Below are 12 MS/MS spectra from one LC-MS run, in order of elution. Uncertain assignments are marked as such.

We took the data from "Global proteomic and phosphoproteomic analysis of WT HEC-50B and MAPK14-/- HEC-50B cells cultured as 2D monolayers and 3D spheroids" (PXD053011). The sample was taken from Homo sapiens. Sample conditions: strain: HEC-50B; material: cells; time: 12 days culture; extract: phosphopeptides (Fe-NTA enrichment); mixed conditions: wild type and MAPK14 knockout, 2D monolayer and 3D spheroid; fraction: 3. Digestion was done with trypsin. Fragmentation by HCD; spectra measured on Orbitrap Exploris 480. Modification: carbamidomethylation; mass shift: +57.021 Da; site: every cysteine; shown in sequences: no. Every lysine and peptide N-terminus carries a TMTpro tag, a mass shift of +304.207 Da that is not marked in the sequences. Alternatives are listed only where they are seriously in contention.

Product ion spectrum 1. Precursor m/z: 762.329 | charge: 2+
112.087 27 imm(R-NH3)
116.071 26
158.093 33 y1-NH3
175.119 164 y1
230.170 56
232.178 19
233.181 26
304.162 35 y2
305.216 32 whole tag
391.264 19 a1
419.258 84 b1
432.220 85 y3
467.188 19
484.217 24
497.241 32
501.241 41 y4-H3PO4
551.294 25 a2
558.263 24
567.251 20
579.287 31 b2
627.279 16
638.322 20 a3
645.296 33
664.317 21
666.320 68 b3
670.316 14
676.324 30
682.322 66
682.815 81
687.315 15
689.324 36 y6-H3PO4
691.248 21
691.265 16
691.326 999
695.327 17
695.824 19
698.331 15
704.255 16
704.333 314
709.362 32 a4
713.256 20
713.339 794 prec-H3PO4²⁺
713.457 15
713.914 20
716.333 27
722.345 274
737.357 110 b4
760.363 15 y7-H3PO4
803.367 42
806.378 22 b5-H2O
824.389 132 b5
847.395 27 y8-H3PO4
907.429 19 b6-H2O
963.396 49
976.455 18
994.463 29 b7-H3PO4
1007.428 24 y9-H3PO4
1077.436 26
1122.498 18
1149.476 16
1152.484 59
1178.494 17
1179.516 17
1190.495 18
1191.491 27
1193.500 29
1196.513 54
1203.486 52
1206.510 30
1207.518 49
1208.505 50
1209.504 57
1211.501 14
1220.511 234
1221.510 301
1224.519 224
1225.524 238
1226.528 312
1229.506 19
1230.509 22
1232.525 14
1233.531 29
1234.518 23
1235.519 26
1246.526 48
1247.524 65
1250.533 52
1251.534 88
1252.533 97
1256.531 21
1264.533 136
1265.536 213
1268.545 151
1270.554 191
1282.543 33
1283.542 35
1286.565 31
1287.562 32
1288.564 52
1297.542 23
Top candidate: NCSASTS[+79.9663]QER
Posterior probability: 0.95
Molecular formula: C49[13C]7H96N17[15N]2O26PS
Calculated monoisotopic mass: 1522.6408 Da
Observed mass: 1522.643 Da

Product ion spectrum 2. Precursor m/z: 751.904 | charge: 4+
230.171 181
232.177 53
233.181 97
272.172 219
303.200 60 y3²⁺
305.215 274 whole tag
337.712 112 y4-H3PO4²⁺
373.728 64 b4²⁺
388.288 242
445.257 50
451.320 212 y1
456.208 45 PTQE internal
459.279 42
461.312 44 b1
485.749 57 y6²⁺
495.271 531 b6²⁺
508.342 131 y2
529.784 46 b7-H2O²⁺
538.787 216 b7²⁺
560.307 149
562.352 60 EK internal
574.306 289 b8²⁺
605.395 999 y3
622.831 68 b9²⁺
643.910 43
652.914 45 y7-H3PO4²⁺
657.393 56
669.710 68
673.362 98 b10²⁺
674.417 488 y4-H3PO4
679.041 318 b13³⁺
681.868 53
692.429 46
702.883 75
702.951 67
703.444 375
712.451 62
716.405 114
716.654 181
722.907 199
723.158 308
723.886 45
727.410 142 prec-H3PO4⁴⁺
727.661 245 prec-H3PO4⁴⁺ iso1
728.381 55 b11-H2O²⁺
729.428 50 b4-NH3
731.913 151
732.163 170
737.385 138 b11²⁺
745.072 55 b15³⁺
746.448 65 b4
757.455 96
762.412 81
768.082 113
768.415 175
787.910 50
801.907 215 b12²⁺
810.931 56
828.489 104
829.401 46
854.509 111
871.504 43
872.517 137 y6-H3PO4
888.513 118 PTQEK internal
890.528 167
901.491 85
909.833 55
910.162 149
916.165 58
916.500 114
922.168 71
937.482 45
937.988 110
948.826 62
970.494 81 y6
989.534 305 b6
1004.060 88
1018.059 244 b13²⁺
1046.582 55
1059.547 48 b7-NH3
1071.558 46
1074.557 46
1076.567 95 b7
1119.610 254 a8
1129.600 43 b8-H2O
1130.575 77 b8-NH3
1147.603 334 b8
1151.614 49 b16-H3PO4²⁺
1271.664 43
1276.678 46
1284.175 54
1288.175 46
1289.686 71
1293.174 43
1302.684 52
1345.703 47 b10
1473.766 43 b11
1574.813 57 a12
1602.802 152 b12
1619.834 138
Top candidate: RVGEQDSAPTQEKPTS[+79.9663]PGK
Posterior probability: 0.90
Could also be: RVGEQDSAPTQEKPT[+79.9663]SPGK [0.10]
Molecular formula: C107[13C]21H214N29[15N]6O44P
Calculated monoisotopic mass: 3003.5848 Da
Protein's organism: Homo sapiens
Observed mass: 3003.587 Da

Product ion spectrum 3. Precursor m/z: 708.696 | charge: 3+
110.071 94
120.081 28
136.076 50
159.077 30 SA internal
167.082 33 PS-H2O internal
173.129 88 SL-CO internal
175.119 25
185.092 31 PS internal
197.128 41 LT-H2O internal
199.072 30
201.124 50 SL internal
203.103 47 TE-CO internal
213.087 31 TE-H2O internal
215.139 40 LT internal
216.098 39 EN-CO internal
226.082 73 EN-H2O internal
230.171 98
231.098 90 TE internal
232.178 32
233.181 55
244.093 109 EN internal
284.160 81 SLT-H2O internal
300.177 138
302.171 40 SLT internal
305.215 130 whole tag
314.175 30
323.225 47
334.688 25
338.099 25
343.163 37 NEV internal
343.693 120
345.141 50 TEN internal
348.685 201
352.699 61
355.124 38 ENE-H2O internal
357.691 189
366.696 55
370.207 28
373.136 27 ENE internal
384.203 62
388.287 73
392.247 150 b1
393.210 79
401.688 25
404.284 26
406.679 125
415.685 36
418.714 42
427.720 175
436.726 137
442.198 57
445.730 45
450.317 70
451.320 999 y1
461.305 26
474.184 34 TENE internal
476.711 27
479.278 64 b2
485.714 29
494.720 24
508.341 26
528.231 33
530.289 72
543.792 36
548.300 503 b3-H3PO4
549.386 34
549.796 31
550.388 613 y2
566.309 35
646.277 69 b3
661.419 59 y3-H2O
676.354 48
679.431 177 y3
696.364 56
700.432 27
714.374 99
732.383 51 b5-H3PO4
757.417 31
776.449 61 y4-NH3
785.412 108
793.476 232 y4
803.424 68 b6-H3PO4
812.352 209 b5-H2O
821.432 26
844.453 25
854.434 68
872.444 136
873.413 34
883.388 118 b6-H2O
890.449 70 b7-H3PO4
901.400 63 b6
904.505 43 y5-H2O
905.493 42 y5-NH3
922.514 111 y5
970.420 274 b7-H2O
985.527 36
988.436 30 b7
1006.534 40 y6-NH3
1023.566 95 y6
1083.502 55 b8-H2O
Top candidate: SSS[+79.9663]PSASLTENEVK
Posterior probability: 0.98
Molecular formula: C74[13C]14H149N18[15N]4O35P
Calculated monoisotopic mass: 2123.0644 Da
Protein's organism: Homo sapiens
Observed mass: 2123.066 Da

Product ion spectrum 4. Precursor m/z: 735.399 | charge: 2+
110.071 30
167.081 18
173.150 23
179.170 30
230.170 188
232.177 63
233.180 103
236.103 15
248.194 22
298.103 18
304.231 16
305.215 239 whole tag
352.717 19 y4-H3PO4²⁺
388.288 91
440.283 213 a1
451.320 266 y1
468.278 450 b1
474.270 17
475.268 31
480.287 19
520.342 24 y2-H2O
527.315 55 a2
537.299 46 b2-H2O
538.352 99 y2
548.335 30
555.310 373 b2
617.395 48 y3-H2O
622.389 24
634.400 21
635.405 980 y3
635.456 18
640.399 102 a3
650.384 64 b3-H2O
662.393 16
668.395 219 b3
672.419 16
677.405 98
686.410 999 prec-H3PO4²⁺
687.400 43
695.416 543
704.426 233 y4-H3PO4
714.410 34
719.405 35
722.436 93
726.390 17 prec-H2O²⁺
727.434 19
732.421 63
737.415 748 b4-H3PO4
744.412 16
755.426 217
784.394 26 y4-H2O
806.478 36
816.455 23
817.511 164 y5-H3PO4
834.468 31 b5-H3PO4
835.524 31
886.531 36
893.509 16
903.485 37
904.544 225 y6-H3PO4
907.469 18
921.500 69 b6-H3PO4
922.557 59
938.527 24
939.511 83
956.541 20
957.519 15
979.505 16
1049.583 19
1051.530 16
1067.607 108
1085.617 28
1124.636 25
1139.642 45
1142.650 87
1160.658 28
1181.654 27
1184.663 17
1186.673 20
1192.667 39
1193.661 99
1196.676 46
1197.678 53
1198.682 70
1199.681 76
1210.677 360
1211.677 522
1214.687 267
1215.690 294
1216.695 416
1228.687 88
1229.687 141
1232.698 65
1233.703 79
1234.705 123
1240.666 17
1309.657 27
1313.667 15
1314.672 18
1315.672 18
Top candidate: YSLS[+79.9663]PSK
Posterior probability: 0.99
Molecular formula: C51[13C]14H107N10[15N]4O21P
Calculated monoisotopic mass: 1468.7824 Da
Observed mass: 1468.783 Da

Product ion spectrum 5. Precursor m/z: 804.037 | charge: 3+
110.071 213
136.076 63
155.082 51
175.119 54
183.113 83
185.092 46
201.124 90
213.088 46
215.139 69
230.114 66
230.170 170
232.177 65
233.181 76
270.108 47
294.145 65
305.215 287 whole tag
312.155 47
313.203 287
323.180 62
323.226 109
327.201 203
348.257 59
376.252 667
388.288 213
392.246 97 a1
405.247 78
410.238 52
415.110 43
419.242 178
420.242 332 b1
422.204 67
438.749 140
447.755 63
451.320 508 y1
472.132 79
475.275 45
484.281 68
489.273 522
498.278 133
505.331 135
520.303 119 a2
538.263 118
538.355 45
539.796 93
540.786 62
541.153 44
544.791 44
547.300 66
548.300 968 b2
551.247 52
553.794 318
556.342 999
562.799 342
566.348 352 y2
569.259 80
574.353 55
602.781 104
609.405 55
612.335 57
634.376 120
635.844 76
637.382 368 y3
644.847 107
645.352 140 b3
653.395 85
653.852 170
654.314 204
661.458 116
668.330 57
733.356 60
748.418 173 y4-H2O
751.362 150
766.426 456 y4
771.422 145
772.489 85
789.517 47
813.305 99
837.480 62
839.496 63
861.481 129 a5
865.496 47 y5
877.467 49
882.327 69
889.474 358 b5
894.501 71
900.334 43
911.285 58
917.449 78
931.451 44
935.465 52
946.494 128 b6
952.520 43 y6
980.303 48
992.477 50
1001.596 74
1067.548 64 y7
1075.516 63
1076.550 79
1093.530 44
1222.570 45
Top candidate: DQPPFGDS[+79.9663]DDSVEADK
Posterior probability: 0.95
Molecular formula: C87[13C]14H155N20[15N]4O41P
Calculated monoisotopic mass: 2409.0870 Da
Protein's organism: Homo sapiens
Observed mass: 2409.089 Da

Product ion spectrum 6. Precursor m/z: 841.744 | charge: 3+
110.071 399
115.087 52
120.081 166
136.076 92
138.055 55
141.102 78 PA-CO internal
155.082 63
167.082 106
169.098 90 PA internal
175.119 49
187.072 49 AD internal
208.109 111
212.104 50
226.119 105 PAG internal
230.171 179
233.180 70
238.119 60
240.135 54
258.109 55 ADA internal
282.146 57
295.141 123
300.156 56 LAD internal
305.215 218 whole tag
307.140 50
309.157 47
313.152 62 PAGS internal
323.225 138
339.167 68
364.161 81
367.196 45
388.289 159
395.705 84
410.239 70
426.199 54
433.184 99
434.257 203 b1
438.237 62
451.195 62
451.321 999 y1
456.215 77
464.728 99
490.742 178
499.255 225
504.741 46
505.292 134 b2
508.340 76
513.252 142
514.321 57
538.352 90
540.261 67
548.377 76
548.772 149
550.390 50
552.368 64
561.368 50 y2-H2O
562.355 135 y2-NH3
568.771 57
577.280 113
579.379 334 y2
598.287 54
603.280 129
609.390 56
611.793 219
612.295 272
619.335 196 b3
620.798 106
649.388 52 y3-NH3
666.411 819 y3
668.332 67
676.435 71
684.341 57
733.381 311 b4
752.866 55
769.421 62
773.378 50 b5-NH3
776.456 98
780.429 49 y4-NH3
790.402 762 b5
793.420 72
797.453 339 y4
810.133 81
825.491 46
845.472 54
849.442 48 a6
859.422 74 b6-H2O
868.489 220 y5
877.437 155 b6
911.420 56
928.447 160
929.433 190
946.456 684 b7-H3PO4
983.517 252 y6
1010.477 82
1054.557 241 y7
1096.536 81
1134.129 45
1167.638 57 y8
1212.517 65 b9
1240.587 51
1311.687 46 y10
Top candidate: EANNGSS[+79.9663]PAGSLADAMSQK
Posterior probability: 0.98
Molecular formula: C88[13C]14H170N25[15N]4O40PS
Calculated monoisotopic mass: 2522.1969 Da
Protein's organism: Homo sapiens
Observed mass: 2522.210 Da

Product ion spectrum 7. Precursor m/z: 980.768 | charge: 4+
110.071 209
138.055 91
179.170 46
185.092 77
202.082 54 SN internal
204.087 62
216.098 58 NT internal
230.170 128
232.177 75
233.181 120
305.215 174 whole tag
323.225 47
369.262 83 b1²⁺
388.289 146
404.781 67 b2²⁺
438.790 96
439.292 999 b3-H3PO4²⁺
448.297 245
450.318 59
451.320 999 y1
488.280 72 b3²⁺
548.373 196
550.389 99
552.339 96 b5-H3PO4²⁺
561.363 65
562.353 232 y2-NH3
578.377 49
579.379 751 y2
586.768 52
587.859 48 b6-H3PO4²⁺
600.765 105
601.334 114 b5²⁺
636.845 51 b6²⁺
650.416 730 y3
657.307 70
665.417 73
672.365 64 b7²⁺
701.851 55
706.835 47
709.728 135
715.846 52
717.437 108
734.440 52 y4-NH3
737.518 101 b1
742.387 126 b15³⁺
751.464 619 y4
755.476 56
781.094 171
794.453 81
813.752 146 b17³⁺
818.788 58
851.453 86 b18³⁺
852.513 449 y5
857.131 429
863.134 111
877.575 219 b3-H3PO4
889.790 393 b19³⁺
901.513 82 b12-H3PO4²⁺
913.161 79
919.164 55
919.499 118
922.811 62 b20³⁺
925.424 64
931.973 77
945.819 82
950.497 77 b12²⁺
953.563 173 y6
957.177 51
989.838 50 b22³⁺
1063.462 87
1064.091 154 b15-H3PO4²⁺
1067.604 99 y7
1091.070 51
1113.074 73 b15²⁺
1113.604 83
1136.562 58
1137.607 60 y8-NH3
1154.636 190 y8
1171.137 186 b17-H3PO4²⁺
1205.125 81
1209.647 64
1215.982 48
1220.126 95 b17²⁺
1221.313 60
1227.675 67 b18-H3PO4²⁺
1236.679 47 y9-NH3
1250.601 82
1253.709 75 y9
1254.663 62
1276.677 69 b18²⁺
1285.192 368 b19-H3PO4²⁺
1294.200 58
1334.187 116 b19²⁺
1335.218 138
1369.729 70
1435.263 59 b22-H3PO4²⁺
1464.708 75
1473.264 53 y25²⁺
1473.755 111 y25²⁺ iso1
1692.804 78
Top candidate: KAS[+79.9663]PEAASTPRDPIDVDLDVSNTTTAQK
Posterior probability: 0.99
Molecular formula: C146[13C]21H279N38[15N]6O60P
Calculated monoisotopic mass: 3919.0397 Da
Protein's organism: Homo sapiens
Observed mass: 3919.043 Da

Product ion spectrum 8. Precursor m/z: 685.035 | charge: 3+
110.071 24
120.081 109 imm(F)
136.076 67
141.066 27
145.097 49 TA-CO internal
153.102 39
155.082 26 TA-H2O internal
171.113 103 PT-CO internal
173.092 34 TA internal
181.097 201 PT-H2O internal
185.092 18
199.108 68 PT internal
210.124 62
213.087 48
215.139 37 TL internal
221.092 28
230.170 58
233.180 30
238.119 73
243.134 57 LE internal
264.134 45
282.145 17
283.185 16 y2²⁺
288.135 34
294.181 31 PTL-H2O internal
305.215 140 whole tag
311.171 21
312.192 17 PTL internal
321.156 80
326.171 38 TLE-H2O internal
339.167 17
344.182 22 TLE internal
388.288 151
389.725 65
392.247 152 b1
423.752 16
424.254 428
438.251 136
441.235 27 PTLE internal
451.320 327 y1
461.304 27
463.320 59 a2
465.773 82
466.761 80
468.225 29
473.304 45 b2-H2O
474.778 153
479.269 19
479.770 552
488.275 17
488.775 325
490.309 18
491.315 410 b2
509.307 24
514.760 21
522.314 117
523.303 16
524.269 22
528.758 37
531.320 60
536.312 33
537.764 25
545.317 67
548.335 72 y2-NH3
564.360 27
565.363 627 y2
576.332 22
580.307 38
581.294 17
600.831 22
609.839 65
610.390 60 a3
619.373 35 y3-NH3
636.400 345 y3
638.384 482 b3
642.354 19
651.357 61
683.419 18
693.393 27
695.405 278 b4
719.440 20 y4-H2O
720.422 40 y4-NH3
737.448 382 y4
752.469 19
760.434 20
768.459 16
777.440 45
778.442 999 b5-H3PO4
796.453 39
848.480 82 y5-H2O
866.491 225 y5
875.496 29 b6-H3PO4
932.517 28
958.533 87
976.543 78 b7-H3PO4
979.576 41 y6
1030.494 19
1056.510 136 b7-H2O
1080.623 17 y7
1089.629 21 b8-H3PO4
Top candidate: SVFGT[+79.9663]PTLETANK
Posterior probability: 0.99
Molecular formula: C76[13C]14H148N17[15N]4O30P
Calculated monoisotopic mass: 2052.0790 Da
Protein's organism: Homo sapiens
Observed mass: 2052.083 Da

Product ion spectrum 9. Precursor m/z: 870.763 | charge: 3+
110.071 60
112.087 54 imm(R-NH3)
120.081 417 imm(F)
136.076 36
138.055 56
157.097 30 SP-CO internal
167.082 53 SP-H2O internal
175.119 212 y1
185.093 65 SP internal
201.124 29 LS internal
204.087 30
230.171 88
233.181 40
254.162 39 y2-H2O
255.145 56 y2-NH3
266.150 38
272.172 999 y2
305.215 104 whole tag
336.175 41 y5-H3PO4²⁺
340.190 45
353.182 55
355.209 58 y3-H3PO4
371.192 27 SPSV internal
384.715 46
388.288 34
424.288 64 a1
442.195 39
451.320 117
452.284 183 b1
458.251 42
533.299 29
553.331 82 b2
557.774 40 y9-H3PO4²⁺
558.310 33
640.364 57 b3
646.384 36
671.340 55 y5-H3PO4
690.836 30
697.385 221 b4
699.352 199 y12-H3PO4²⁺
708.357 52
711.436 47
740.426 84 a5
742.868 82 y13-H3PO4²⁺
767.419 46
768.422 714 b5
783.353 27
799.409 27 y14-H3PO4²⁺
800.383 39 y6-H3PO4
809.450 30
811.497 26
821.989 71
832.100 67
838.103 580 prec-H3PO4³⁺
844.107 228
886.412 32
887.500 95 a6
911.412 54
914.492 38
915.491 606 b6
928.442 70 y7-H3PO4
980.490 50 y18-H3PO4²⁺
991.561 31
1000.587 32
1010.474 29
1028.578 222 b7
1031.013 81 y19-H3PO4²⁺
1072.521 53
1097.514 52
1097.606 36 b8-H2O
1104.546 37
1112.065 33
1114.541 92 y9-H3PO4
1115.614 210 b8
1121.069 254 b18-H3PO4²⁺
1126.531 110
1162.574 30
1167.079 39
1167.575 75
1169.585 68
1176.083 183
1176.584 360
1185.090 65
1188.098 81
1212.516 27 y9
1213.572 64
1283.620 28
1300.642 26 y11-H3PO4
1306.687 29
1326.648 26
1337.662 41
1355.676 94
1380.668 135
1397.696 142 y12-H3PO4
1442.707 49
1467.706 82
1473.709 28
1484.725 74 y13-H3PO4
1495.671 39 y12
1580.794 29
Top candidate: FTSGAFLSPSVSVQECRT[+79.9663]PR
Posterior probability: 0.99
Molecular formula: C104[13C]7H178N29[15N]2O37PS
Calculated monoisotopic mass: 2609.2634 Da
Protein's organism: Homo sapiens
Observed mass: 2609.267 Da

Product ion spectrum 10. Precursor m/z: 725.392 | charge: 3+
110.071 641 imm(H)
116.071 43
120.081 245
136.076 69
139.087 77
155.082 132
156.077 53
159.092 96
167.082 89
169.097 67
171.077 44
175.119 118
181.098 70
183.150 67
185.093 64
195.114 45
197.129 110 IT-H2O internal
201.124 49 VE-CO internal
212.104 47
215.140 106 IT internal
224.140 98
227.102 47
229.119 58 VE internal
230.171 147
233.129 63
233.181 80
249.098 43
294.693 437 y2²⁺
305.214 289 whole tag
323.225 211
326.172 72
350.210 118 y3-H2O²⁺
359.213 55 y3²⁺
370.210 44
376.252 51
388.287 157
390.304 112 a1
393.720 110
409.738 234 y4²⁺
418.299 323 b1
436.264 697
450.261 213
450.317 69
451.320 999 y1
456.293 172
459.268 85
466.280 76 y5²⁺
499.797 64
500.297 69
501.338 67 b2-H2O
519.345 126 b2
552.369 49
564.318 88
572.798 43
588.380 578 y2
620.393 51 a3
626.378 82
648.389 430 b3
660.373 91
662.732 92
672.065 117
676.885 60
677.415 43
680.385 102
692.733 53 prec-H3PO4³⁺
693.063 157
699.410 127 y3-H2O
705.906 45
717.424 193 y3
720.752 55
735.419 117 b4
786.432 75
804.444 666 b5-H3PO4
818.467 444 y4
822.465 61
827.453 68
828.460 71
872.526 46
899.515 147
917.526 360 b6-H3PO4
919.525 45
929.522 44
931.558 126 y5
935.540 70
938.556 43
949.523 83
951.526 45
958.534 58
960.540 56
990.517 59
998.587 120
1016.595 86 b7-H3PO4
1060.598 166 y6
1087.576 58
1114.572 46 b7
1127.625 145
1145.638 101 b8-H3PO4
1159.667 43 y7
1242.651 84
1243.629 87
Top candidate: ITESS[+79.9663]LVEITEHK
Posterior probability: 0.95
Molecular formula: C80[13C]14H159N18[15N]4O33P
Calculated monoisotopic mass: 2173.1529 Da
Protein's organism: Homo sapiens
Observed mass: 2173.154 Da

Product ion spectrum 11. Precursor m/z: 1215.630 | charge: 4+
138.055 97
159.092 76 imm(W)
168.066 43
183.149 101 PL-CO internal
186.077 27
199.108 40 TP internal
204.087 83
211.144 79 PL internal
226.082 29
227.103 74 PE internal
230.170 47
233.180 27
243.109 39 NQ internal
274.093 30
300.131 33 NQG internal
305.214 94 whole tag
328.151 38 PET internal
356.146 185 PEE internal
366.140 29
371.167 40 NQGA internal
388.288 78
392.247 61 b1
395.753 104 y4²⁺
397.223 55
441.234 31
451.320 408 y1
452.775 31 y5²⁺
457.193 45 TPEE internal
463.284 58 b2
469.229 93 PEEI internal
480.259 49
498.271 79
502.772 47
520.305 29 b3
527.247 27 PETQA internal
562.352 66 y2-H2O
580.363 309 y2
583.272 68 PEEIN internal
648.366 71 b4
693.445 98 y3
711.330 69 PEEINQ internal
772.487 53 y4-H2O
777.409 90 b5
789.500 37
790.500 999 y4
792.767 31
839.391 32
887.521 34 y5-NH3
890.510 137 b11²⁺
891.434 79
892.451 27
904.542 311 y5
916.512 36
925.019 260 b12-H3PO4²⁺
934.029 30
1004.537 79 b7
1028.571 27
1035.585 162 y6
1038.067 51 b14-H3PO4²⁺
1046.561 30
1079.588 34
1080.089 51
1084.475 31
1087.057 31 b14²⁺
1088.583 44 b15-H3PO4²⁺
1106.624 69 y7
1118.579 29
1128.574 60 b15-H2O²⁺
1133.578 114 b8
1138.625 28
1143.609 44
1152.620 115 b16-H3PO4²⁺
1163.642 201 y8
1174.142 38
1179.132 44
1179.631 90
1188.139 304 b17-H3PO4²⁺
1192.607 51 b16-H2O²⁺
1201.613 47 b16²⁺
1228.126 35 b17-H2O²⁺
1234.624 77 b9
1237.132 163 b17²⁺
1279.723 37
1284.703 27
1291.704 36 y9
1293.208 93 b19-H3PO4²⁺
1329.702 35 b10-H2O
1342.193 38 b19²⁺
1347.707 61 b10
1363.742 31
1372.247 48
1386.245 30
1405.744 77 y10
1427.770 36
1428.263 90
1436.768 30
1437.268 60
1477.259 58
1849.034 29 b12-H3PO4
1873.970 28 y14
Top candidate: SAGQENLETLKS[+79.9663]PETQAPLW[+15.9949]TPEEINQGAMNPLEK
Posterior probability: 0.80
Could also be: SAGQENLETLKS[+79.9663]PETQAPLWTP[+15.9949]EEINQGAMNPLEK [0.05]
Protein's organism: Homo sapiens
Observed mass: 4858.491 Da

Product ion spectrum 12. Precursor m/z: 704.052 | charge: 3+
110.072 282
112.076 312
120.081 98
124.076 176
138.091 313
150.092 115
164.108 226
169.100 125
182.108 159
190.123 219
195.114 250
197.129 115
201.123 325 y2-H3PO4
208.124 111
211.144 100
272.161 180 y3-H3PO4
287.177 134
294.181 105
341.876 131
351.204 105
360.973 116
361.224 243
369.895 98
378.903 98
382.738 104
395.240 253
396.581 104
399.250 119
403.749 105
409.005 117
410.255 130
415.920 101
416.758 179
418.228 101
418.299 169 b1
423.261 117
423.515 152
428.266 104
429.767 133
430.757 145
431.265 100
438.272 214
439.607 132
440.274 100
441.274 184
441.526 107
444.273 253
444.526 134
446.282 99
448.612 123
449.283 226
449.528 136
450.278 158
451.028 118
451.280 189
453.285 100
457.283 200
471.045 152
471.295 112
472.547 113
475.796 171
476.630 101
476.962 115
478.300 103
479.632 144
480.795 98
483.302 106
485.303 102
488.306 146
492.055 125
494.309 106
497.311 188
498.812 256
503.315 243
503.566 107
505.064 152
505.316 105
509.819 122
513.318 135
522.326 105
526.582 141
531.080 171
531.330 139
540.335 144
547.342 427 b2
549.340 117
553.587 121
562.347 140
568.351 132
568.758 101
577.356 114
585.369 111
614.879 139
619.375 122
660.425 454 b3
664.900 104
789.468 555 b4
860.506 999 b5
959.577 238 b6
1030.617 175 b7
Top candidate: IEIEAVAIQGPLTTAS[+79.9663]L
Posterior probability: 0.80
Could also be: IEIEAVAIQGPLT[+79.9663]TASL [0.10]; IEIEAVAIQGPLTT[+79.9663]ASL [0.10]
Protein's organism: Homo sapiens
Observed mass: 2109.134 Da